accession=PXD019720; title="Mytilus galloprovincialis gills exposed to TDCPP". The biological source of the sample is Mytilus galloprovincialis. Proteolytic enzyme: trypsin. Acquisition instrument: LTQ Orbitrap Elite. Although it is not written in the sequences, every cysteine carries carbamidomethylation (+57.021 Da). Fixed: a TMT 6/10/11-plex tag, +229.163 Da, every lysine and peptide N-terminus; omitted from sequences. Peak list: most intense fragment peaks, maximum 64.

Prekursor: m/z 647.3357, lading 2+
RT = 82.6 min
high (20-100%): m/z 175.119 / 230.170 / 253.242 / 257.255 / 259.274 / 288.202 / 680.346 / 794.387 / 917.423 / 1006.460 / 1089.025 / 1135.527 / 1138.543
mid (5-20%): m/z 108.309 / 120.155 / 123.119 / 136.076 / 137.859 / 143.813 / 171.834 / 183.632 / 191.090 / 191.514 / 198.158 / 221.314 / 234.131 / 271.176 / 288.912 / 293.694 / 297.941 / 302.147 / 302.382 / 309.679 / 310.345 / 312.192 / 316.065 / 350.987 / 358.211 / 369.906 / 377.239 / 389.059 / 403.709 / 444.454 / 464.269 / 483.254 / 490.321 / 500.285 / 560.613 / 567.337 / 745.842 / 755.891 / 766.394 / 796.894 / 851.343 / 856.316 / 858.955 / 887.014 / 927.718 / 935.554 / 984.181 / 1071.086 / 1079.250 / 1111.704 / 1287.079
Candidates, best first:
* FSESNPDLR 99%
Elemental formula: C53[13C]4H89N14[15N]O19; Monoisotopic mass: 1292.6564 Da; Matched intensity: 33%; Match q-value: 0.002; Observed mass: 1292.657 Da; Residues whose order the peaks leave open: E3-S4, P6-D7
Ion assignments: {"y2": 288.202, "whole tag": 230.170, "b7": 1006.460, "y1": 175.119, "b5": 794.387, "y8": 917.423, "b4": 680.346, "y4": 500.285, "a5": 766.394, "b2": 464.269, "y2-NH3": 271.176, "y4-NH3": 483.254, "b1": 377.239}